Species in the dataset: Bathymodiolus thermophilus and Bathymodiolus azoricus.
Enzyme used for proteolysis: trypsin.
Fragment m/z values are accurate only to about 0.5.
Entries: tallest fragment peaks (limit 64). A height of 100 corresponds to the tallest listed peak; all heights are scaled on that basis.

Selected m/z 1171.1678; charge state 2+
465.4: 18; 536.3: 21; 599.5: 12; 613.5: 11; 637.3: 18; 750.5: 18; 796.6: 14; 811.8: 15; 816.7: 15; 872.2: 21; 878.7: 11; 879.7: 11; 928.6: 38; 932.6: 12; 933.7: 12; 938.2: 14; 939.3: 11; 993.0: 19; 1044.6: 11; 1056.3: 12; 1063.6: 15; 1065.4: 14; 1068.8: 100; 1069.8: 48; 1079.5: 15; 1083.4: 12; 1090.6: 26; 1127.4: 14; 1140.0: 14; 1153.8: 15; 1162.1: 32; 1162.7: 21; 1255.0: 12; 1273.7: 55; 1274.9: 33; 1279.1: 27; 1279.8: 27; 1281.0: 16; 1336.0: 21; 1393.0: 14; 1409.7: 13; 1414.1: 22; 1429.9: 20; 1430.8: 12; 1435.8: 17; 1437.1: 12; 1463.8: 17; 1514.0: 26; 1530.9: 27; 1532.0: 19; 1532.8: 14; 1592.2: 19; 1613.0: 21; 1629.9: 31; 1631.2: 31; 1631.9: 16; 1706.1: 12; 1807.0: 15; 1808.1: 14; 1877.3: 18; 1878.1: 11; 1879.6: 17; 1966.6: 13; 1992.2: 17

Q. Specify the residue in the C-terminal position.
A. K = lysine.

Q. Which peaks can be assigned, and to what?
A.
- y4, 465.4
- y5 +A, 536.3
- y6 +T, 637.3
- y7 +L, 750.5
- y8 +Q, 878.7
- y11 +GGA, 1063.6
- y13 +PL, 1273.7
- y14 +R, 1429.9
- y15 +T, 1530.9
- y16 +V, 1629.9
- y17²⁺ +I, 872.2
- y18²⁺ +L, 928.6
- b6, 599.5
- b8 +IV, 811.8
- b10 +TR, 1068.8
- b12 +PL, 1279.1
- b13 +G, 1336.0
- b14 +G, 1393.0
- b15 +A, 1463.8
- b16 +Q, 1592.2
- b16²⁺, 796.6
- b19 +LTA, 1877.3
- y9-NH3, 932.6
- y15-NH3, 1514.0
- y16-NH3, 1613.0
- parent-H2O²⁺, 1162.1
- b10 isotope, 1069.8
- y13 isotope, 1274.9
- y14 isotope, 1430.8
- y15 isotope, 1532.0
- b19 isotope, 1878.1

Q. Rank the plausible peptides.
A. VSGIELIVTRPLGGAQLTANFGK, high, 99%

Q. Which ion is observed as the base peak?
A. The peak at m/z 1068.8 comes from b10, that is, the first 10 residues (VSGIELIVTR), charge 1+.